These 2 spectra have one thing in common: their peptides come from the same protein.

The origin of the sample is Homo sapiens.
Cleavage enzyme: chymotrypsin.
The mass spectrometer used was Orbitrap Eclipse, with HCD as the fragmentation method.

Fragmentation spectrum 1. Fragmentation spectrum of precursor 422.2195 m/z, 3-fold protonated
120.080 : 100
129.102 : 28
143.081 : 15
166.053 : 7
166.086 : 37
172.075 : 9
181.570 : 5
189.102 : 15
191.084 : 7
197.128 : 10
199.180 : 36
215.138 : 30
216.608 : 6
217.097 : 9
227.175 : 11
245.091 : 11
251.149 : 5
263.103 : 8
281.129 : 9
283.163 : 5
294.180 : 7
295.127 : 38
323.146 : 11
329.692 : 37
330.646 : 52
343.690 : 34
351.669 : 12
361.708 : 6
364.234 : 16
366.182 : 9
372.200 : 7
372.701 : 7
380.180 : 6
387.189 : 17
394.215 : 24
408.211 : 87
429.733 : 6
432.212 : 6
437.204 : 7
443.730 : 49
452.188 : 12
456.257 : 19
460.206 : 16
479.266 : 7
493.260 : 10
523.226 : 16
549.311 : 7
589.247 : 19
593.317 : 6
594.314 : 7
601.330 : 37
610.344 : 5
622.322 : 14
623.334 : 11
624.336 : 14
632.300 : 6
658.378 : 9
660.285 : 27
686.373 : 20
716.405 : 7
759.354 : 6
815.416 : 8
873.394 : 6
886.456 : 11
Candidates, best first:
1. IIHGQHEAVNF, probability 99%
What each peak is: 120.080 -> Imm-F; 408.211 -> b7^2+; 443.730 -> b8^2+; 166.086 -> y1; 199.180 -> a2; 343.690 -> b6^2+; 686.373 -> b6; 460.206 -> internal-HGQH; 364.234 -> b3; 452.188 -> internal-GQHE; 886.456 -> b8; 323.146 -> internal-HGQ; 227.175 -> b2; 493.260 -> b9^2+; 658.378 -> a6; 815.416 -> b7; 263.103 -> y2-17; 549.311 -> b5

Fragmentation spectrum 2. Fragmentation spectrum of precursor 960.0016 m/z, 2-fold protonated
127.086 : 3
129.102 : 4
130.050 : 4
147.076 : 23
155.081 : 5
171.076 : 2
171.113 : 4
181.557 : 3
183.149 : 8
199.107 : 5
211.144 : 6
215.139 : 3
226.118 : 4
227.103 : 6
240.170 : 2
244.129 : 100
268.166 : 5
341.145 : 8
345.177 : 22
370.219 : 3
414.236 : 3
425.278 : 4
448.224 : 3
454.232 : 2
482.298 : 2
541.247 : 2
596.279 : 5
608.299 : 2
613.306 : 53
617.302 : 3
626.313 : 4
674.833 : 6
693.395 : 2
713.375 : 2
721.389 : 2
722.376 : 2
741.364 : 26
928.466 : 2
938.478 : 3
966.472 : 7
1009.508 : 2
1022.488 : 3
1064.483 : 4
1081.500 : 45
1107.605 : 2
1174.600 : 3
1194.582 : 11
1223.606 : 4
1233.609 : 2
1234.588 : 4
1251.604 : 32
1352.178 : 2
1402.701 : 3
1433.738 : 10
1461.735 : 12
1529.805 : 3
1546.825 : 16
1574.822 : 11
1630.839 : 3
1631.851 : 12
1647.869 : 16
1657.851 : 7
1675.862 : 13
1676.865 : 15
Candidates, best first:
1. RVNAGDQPGADLGPLITPQ, probability 99%
What each peak is: 244.129 -> y2; 613.306 -> b6; 1081.500 -> b11; 1251.604 -> b13; 741.364 -> b7; 147.076 -> y1; 345.177 -> y3; 1546.825 -> a16; 1647.869 -> a17; 1676.865 -> b17 isotope; 1675.862 -> b17; 1461.735 -> b15; 1194.582 -> b12; 1574.822 -> b16; 1433.738 -> a15; 183.149 -> internal-PL-28; 341.145 -> internal-DQP; 1657.851 -> b17-18; 966.472 -> b10; 227.103 -> y2-17; 674.833 -> b14^2+; 211.144 -> internal-PL; 596.279 -> b6-17; 155.081 -> internal-PG; 199.107 -> internal-TP; 268.166 -> internal-LGP; 130.050 -> y1-17; 626.313 -> b13^2+; 1234.588 -> b13-17; 1223.606 -> a13; 171.113 -> internal-LG; 226.118 -> y2-18; 1064.483 -> b11-17; 425.278 -> internal-PLIT; 215.139 -> internal-IT; 938.478 -> a10; 617.302 -> b13-18^2+; 370.219 -> b3; 127.086 -> internal-PG-28; 448.224 -> b9^2+; 541.247 -> b11^2+; 722.376 -> b15-18^2+; 454.232 -> internal-PGADL

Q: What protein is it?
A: Methylmalonate-semialdehyde/malonate-semialdehyde dehydrogenase [acylating], mitochondrial (ALDH6A1, Q02252).

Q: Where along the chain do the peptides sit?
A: IIHGQHEAVNF (237-247), RVNAGDQPGADLGPLITPQ (344-362).

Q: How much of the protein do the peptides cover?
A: The peptides cover 30 of the 535 residues, i.e. 6%.